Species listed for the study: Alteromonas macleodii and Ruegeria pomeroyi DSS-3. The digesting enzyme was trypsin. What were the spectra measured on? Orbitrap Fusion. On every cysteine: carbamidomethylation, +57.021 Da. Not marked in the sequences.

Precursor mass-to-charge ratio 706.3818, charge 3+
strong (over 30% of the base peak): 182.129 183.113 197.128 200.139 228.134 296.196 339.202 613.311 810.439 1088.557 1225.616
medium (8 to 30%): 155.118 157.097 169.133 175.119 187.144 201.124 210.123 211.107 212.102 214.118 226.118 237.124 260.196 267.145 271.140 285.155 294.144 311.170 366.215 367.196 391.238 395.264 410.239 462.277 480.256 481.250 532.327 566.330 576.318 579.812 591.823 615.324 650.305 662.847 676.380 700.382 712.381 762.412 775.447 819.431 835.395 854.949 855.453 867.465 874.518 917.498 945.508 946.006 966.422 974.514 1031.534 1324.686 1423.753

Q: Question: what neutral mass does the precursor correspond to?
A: 2116.124 Da; that is (m/z − 1.00728) times 3.

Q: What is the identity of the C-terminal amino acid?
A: Lysine, written K.

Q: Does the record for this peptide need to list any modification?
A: No modification to report.

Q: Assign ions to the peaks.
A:
- y2 +LK, 260.196
- y3 +M, 391.238
- y4 +A, 462.277
- y5 +N, 576.318
- y8 +PMI, 917.498
- y9 +G, 974.514
- y10 +G, 1031.534
- y11 +G, 1088.557
- y12 +H, 1225.616
- y12^2, 613.311
- y13 +V, 1324.686
- y13^2, 662.847
- y14 +V, 1423.753
- y14^2, 712.381
- y16^2 +PV, 810.439
- y17^2 +N, 867.465
- y19^2 +GV, 945.508
- b2 +QV, 228.134
- b3 +G, 285.155
- b2-H2O, 210.123
- b2-NH3, 211.107
- b3-H2O, 267.145
- b4-H2O, 366.215
- b4-NH3, 367.196
- b5-H2O, 480.256
- b7-H2O, 676.380
- b8-H2O, 775.447
- b9-H2O, 874.518
- b13-H2O^2, 591.823
- b16-H2O^2, 762.412
- b17-H2O^2, 819.431
- b18-H2O^2, 854.949
- a2, 200.139
- parent-H2O^3, 700.382
- VG internal, 157.097
- PV-CO internal, 169.133
- PV internal, 197.128
- NP internal, 212.102
- VN internal, 214.118
- GVN internal, 271.140
- PVV internal, 296.196
- VNP internal, 311.170
- PVVV internal, 395.264
- VNPV internal, 410.239
- PVVVH internal, 532.327
- b18-H2O^2+i, 855.453
- y19^2+i, 946.006

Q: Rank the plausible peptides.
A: QVGVNPVVVHGGGPMINAMLK, 99%

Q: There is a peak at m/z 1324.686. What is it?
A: m/z 1324.686, ion y13, the last 13 residues (VHGGGPMINAMLK), charge 1+.

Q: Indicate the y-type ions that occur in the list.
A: y2, y3, y4, y5, y8, y9, y10, y11, y12, y13, y14, y16, y17 and y19.